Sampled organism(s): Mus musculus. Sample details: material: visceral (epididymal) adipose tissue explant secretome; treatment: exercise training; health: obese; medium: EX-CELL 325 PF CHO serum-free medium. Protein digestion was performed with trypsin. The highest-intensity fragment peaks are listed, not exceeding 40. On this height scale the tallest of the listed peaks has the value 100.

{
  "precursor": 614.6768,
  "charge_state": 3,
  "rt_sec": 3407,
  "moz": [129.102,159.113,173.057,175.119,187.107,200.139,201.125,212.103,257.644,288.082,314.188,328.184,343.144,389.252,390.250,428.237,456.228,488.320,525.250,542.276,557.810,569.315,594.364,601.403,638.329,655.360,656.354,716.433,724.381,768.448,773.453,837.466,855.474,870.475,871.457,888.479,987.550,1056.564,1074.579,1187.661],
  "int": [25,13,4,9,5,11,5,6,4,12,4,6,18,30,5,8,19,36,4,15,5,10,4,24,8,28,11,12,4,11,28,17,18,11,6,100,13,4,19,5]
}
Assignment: AKPNMIISVN(deam)GDLVTIR
Match confidence: near certain, 98%
Calculated monoisotopic mass: 1841.0081 Da; Error: +0.3 ppm; Intensity explained: 88%; Backbone bonds with an ion: 12 of 16; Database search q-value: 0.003; Protein: Fatty acid-binding protein, adipocyte (Fabp4, P04117); Protein positions: 37-53; Protein's organism: Mus musculus; Precursor neutral mass: 1841.009 Da; Residues whose order the peaks leave open: A1-K2, P3-M5, T15-I16
Matched peaks: int. SV-CO 159.113, int. N(deam)G 173.057, y1 175.119, int. SV 187.107, b2 200.139, int. IS 201.125, int. PN 212.103, int. N(deam)GD 288.082, b6++ 328.184, int. PNM 343.144, y3 389.252, int. PNMI 456.228, y4 488.320, b5-NH3 525.250, b5 542.276, int. PNMII 569.315, y5 601.403, b6-NH3 638.329, b6 655.360, y6 716.433, b7 768.448, y7 773.453, b8-H2O 837.466, b8 855.474, y8-H2O 870.475, y8-NH3 871.457, y8 888.479, y9 987.550, y10-H2O 1056.564, y10 1074.579, y11 1187.661